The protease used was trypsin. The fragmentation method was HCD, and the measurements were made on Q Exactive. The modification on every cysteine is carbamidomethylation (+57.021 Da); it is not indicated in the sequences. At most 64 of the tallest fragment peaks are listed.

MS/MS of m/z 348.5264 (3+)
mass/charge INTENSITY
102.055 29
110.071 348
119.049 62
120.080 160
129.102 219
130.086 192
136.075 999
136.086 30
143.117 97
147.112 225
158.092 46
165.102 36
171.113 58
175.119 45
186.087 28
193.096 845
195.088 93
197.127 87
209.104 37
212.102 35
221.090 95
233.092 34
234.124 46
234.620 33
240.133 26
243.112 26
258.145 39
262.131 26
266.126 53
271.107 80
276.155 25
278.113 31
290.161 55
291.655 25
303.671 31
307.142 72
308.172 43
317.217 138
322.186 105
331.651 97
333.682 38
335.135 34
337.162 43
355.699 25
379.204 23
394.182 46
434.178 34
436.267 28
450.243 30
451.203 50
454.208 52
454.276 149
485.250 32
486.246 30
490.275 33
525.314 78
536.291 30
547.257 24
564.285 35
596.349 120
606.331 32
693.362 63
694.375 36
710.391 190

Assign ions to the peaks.
147.112: y1 +K, 317.217: y3 +GL, 454.276: y4 +H, 525.314: y5 +A, 596.349: y6 +A, 710.391: y7 +N, 355.699: y7²⁺, 171.113: b2 +LG, 129.102: y1-H2O, 130.086: y1-NH3, 436.267: y4-H2O, 290.161: y6-NH3²⁺, 693.362: y7-NH3, 143.117: a2, 158.092: internal NA-CO, 186.087: internal NA, 193.096: internal GY-CO, 195.088: internal HG, 209.104: internal AH, 221.090: internal GY, 266.126: internal AHG, 278.113: internal YN, 308.172: internal HGL, 335.135: internal GYN, 337.162: internal AAHG, 394.182: internal NAAH, 110.071: imm H, 136.075: imm Y

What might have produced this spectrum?
LGYNAAHGLK (secure)

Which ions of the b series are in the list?
b2.

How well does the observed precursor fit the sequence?
Referenced to the computed m/z of 348.5259, the error is +1.3 ppm.